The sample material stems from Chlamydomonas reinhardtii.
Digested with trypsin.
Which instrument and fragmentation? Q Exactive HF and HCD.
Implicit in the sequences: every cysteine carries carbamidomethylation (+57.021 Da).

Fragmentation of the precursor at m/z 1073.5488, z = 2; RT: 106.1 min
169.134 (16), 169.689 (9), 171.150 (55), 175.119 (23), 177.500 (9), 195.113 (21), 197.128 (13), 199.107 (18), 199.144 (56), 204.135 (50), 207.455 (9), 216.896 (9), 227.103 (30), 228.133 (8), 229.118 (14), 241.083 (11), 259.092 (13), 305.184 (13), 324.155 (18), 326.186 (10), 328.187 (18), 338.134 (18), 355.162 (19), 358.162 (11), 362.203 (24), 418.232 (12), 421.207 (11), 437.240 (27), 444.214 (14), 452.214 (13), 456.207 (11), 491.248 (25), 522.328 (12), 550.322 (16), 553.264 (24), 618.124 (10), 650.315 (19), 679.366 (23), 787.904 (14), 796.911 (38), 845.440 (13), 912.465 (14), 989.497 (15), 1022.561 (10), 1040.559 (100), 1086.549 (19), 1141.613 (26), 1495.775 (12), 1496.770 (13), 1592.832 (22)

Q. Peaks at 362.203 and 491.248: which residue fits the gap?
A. Measured gap 129.045 versus residue mass 129.043: a match to glutamate (E).

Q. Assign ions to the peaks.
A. a2 = 171.150 | internal PP = 195.113 | internal TP = 199.107 | b2 = 199.144 | y2 = 204.135 | internal EP = 227.103 | internal VE = 229.118 | internal EE-H2O = 241.083 | internal EE = 259.092 | y3 = 305.184 | internal EPP = 324.155 | b3 = 328.187 | internal PEQ = 355.162 | internal VEE = 358.162 | y4 = 362.203 | internal EPPP = 421.207 | internal PPLE = 437.240 | internal PPEQ = 452.214 | internal PEQT = 456.207 | y5 = 491.248 | internal PPLEL = 550.322 | internal PPEQT = 553.264 | internal PPPEQT = 650.315 | internal PPLELE = 679.366 | y15-H2O++ = 787.904 | y15++ = 796.911 | y16++ = 845.440 | y10-H2O = 1022.561 | y10 = 1040.559 | y11 = 1141.613 | y14 = 1495.775 | y14 isotope = 1496.770 | y15 = 1592.832

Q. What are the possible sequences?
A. VVEEPPPEQTPPLELEGTGK - 99%

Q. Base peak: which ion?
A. m/z 1040.559: y10, the last 10 residues (PPLELEGTGK), charge 1+.

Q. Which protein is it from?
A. Central apparatus associated protein C1a-18 (CHLRE_17g729850v5, Q45QX6), residues 5 to 24.

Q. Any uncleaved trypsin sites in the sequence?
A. None were missed.